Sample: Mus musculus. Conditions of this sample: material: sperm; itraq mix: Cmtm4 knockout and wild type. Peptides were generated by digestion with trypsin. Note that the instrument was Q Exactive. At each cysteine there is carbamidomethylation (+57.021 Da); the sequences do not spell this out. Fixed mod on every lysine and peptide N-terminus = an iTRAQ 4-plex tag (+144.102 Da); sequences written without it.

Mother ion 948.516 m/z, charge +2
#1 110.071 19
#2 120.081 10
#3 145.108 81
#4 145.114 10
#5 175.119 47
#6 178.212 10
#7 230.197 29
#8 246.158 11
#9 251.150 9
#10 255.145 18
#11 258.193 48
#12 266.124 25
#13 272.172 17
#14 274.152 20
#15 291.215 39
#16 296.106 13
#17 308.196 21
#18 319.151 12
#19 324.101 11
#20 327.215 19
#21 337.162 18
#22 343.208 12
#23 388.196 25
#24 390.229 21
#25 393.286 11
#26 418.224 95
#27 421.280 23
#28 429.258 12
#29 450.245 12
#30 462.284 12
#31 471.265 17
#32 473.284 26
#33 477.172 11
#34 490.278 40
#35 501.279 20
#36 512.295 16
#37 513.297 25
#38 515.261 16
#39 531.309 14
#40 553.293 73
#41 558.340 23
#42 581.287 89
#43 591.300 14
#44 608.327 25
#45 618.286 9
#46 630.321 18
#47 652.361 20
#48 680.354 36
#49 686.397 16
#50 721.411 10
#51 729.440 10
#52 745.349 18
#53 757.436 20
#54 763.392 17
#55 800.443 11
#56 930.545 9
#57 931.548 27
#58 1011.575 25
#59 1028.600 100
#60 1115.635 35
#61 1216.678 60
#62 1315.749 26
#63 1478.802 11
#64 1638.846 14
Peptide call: LCYVTSPPLIHQAPR
P(correct): 99%
Mods: only the fixed ones
Calculated monoisotopic mass: 1895.0209 Da
Share of listed intensity explained: 72%
Cleavages seen: 13 of 14
Annotation: {"y9+": 1028.600, "b2+": 418.224, "b3+": 581.287, "cleaved tag": 145.108, "a3+": 553.293, "y11+": 1216.678, "b1+": 258.193, "y1+": 175.119, "b4+": 680.354, "y10+": 1115.635, "a1+": 230.197, "y8+": 931.548, "y12+": 1315.749, "internal HQ": 266.124, "y9-NH3+": 1011.575, "y5+": 608.327, "internal PPLIH": 558.340, "internal PPLI": 421.280, "internal PPL": 308.196, "a2+": 390.229, "a4+": 652.361, "immonium H": 110.071, "y2-NH3+": 255.145, "internal HQA": 337.162, "y4+": 471.265, "b5-H2O+": 763.392, "y2+": 272.172, "internal PPLIHQ": 686.397, "y5-NH3+": 591.300, "y14+": 1638.846, "internal CY-CO": 296.106, "y3+": 343.208, "internal IHQA": 450.245, "internal CY": 324.101, "y13+": 1478.802, "y6+": 721.411, "internal IH": 251.150}